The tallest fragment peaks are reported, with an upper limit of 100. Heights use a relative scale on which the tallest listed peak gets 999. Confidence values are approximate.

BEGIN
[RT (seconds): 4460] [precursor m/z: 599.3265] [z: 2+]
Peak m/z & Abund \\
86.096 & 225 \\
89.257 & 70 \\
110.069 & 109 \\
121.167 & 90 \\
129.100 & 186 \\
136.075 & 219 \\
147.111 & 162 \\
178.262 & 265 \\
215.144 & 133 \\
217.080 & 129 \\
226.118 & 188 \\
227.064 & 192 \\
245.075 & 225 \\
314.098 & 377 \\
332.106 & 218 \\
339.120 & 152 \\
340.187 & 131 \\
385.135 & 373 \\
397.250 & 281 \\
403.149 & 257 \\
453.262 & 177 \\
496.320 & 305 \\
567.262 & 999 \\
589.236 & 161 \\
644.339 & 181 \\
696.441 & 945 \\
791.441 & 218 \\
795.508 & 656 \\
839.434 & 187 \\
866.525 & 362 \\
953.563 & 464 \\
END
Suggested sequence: [+42.0106]-SDSAVSIVHLK (prob. 0.90)
Formula: C52H88N14O18 | Calculated mass: 1196.6401 Da | Backbone bonds with an ion: 8 of 10 | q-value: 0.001 | Observed mass: 1196.638 Da
Interpreted peaks:
147.111  y1
397.250  y3
496.320  y4
696.441  y6
795.508  y7
866.525  y8
953.563  y9
245.075  b2
332.106  b3
403.149  b4
589.236  b6
129.100  y1-H2O
227.064  b2-H2O
314.098  b3-H2O
385.135  b4-H2O
217.080  a2
86.096  L/I immonium
110.069  H immonium

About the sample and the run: Sample details: organism: Saccharomyces cerevisiae. Proteins were digested with trypsin. Precursor fragmentation: HCD.